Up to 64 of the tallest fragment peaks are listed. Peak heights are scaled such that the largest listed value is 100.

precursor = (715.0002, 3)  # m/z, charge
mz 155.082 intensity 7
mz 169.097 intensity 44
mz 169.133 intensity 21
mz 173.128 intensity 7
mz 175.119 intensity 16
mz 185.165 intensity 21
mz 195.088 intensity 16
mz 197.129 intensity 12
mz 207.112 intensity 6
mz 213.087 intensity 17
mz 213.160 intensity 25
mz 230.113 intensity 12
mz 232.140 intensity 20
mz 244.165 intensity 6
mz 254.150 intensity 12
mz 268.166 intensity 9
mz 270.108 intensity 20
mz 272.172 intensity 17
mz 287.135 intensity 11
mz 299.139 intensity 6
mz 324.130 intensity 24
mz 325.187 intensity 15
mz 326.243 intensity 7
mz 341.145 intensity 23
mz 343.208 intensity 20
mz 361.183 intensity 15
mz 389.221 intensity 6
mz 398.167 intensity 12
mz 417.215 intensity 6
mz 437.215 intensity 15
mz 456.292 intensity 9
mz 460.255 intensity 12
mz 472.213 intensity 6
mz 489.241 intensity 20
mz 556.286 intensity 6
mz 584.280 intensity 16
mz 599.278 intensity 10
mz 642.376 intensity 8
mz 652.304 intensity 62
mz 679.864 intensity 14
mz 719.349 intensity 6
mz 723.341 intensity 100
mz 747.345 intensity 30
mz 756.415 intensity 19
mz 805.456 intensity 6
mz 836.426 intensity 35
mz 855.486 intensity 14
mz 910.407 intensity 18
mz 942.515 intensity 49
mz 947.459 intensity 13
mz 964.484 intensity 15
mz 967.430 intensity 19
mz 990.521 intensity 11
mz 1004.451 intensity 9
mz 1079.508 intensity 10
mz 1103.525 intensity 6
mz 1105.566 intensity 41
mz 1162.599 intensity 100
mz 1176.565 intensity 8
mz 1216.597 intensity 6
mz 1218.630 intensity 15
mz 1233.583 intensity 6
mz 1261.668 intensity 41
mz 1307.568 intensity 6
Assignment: GHELFYYGPDQLAYQEGR - very strong
Modified residues: none | Theoretical neutral mass: 2141.9807 Da | Share of listed intensity explained: 45% | Bonds covered: 16 of 17 | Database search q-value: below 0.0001 | Source protein: Glutathione synthetase (gshB, Q5LWE1) | Protein positions: 31-48 | Neutral mass: 2141.979 Da | Order taken from the database: G1-H2
Peak assignments: 723.341 -> y6 | 652.304 -> y5 | 836.426 -> y7 | 747.345 -> b6 | 324.130 -> b3 | 341.145 -> int(PDQ) | 232.140 -> y2 | 489.241 -> y4 | 270.108 -> int(GPD) | 967.430 -> b8 | 910.407 -> b7 | 584.280 -> b5 | 175.119 -> y1 | 195.088 -> b2 | 437.215 -> b4 | 361.183 -> y3 | 964.484 -> y8 | 947.459 -> y8-NH3 | 398.167 -> int(GPDQ) | 1079.508 -> y9 | 1176.565 -> y10 | 719.349 -> a6 | 1307.568 -> b11 | 1233.583 -> y11 | 556.286 -> a5 | 472.213 -> y4-NH3

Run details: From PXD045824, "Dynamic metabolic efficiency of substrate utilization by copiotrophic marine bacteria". Species in the dataset: Alteromonas macleodii and Ruegeria pomeroyi DSS-3. Conditions of this sample: strain: DSS-3; material: cells; medium: glucose + acetate. The protease here was trypsin. Acquisition instrument: Orbitrap Fusion.